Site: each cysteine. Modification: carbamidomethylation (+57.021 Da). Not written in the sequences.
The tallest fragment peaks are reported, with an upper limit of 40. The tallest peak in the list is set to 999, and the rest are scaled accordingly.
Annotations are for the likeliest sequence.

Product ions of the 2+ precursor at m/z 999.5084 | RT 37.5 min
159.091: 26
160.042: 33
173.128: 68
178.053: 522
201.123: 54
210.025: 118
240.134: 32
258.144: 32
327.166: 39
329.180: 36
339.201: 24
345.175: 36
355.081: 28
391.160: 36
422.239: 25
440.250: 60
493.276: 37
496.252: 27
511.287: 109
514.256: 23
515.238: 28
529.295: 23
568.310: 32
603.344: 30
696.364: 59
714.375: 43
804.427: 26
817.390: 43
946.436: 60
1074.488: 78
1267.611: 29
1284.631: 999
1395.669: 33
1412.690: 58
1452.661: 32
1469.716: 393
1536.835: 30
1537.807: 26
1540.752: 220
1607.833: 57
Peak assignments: 391.160 (y_3); 817.390 (y_7); 946.436 (y_8); 1074.488 (y_9); 1284.631 (y_11); 1412.690 (y_12); 1469.716 (y_13); 1540.752 (y_14); 201.123 (b_2); 258.144 (b_3); 345.175 (b_4); 529.295 (b_6); 714.375 (b_8); 1607.833 (b_16); 804.427 (b_16^2+); 1267.611 (y_11-17); 1395.669 (y_12-17); 240.134 (b_3-18); 327.166 (b_4-18); 440.250 (b_5-18); 511.287 (b_6-18); 568.310 (b_7-18); 696.364 (b_8-18); 173.128 (a_2); 329.180 (int. GSLA); 339.201 (int. QPL); 159.091 (imm. W)
Proposed sequence: TVGSLAGQPLQERAQAWGE (firm, 99%)
Mods: none; Formula: C86H136N26O29; Monoisotopic mass: 1996.9967 Da; Share of listed intensity explained: 74%; Protein: Apolipoprotein E (APOE, P02649); Residues: 212-230; Precursor neutral mass: 1997.002 Da; Residues whose order the peaks leave open: T1-V2, P9-L10, R13-A16, W17-E19

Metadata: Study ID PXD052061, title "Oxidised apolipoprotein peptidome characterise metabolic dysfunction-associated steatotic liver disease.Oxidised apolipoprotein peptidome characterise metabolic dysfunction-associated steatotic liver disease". Sampled organism(s): Homo sapiens. Sample details: material: serum. No digest: the peptides were measured without adding a protease. Data were collected on Q Exactive.